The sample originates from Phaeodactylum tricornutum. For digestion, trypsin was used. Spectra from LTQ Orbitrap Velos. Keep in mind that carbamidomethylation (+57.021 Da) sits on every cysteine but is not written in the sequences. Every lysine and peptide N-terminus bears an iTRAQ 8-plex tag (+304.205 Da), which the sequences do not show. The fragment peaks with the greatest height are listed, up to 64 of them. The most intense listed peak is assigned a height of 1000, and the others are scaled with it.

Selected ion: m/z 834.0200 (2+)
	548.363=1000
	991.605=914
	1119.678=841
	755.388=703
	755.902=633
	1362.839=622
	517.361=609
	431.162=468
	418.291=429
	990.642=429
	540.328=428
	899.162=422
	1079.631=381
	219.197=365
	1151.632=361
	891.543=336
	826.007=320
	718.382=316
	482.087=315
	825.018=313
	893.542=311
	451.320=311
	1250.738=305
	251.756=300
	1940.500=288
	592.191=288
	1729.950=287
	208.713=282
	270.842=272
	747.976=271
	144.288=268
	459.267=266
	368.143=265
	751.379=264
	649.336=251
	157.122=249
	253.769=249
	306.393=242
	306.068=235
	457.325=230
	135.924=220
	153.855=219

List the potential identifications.
LVNFLVEPK
Certainty: high, 98%

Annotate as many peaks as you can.
mz,ion
418.291,b1
451.320,y1
517.361,b2
548.363,y2
825.018,p-H2O 2+
891.543,b5
990.642,b6
1119.678,b7